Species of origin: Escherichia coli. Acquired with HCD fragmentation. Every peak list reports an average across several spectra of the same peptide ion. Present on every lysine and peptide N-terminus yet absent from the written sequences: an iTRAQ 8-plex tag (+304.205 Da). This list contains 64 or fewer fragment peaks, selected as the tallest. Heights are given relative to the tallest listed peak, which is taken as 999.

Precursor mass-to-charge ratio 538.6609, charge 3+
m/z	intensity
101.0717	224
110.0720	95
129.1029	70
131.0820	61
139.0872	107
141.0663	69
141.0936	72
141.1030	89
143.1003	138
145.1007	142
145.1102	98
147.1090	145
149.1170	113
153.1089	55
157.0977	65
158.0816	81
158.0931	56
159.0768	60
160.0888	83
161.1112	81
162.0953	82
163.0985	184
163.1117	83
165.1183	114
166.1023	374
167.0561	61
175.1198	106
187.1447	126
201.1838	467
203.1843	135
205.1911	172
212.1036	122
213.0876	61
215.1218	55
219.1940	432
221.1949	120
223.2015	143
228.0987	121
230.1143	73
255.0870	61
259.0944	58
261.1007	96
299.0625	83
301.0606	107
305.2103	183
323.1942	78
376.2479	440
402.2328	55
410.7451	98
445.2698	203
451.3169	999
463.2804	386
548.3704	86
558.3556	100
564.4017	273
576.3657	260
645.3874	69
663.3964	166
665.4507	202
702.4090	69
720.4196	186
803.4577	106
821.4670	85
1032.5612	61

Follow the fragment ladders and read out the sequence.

The neutral mass calculated from the precursor m/z 538.6609 and charge 3+ is 1612.961 Da.

y ladder, starting at 19.018 for water plus a proton, read from the C-terminus:
y1 451.3169: +432.2991 = K(+304.21)
y2 564.4017: +113.0848 = L/I
y3 665.4507: +101.0490 = T
Subtracting the last y ion from MH+: 948.52 = unidentified residues

b series from the N-terminal end, starting value H+ (1.007):
b1 376.2479: +375.2406 = A with the terminal +304.21
b2 463.2804: +87.0325 = S
b3 576.3657: +113.0853 = L/I
b4 663.3964: +87.0307 = S
b5 720.4196: +57.0232 = G
b6 821.4670: +101.0474 = T

From b 821.4670, y 665.4507 and the neutral mass: 128.06 = Q

We match the spectrum to ASLSGTQTIK, calculated mass 1612.961 Da. These steps cannot tell L from I.

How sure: firm, 99%
Ions assigned: 101.0717 immonium Q; 305.2103 whole tag; 376.2479 b1; 445.2698 b2-H2O; 451.3169 y1; 463.2804 b2; 548.3704 a3; 558.3556 b3-H2O; 564.4017 y2; 576.3657 b3; 645.3874 b4-H2O; 663.3964 b4; 665.4507 y3; 702.4090 b5-H2O; 720.4196 b5; 803.4577 b6-H2O; 821.4670 b6; 1032.5612 b8-H2O